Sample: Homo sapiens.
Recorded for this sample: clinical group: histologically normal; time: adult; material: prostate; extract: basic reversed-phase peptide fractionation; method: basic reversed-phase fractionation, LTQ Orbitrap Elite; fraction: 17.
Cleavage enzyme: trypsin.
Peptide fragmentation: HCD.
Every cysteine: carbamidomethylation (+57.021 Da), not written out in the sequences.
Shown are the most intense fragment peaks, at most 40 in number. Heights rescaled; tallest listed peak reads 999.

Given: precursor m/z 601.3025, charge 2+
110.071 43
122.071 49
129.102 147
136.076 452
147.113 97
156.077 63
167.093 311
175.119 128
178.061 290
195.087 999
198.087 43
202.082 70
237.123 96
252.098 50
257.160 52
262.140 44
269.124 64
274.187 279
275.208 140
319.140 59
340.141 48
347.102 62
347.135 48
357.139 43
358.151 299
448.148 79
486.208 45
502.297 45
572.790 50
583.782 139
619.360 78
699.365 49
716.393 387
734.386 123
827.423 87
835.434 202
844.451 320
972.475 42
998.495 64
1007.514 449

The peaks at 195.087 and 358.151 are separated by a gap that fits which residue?
They sit 163.064 apart, and that matches tyrosine (Y) (residue mass 163.063).

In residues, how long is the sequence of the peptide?
The peptide has 10 residues.

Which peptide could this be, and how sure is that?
{"GHYQN(deam)VVEVR": 0.99}

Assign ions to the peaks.
mz,ion
175.119,y1
274.187,y2
502.297,y4
716.393,y6
844.451,y7
1007.514,y8
572.790,y9^2+
195.087,b2
358.151,b3
486.208,b4
257.160,y2-NH3
699.365,y6-NH3
827.423,y7-NH3
340.141,b3-H2O
167.093,a2
110.071,Imm-H
136.076,Imm-Y

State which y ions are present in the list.
y1, y2, y4, y6, y7, y8 and y9.